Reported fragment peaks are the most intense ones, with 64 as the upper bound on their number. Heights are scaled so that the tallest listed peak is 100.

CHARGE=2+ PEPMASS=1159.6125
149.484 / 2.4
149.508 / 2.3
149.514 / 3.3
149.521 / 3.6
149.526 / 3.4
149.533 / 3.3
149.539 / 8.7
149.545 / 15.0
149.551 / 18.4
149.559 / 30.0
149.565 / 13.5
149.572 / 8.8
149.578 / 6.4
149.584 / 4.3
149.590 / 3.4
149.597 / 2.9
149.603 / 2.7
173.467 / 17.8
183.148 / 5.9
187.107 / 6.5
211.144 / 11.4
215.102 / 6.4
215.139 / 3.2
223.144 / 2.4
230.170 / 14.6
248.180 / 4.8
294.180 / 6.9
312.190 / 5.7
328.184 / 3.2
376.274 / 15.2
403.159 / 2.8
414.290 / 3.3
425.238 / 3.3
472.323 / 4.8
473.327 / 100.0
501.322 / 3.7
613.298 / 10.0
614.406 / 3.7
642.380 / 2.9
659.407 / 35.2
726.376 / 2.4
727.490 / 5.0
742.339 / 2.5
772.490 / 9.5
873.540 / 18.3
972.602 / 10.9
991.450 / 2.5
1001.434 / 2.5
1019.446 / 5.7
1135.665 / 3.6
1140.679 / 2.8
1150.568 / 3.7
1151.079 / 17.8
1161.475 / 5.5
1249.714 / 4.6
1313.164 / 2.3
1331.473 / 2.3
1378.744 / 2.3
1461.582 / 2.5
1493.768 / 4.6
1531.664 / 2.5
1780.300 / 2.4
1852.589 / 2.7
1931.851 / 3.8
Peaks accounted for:
183.15 → internal-LP-CO
187.11 → a(2)
211.14 → internal-LP
215.10 → b(2)
215.14 → internal-LT
230.17 → intact tag
294.18 → internal-PLT-H2O
312.19 → internal-PLT
328.18 → b(3)
376.27 → y(1)
403.16 → internal-TWD
425.24 → b(4)
473.33 → y(2)
613.30 → internal-PLTWD
642.38 → y(3)-NH3
659.41 → y(3)
742.34 → internal-PLTWDE
772.49 → y(4)
873.54 → y(5)
972.60 → y(6)
1135.67 → y(7)
1249.71 → y(8)
1378.74 → y(9)
1493.77 → y(10)
Candidate: DVLPLTWDENYVTLWPK(tmt) (confidence 0.99)
Elemental formula: C108[13C]4H165N22[15N]O30; Precursor error: -4.0 ppm; Explained intensity: 55%; Bonds covered: 13 of 16

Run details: Species: Thermochaetoides thermophila. The sample: strain: CGMCC 3.17990; material: mycelium; medium: CCM medium; time: 3 days growth; temperature: 30, 50 and 55 °C mixed in one TMT set; fraction: 3. Protease: trypsin. The fragmentation method was HCD, and the measurements were made on Q Exactive Plus.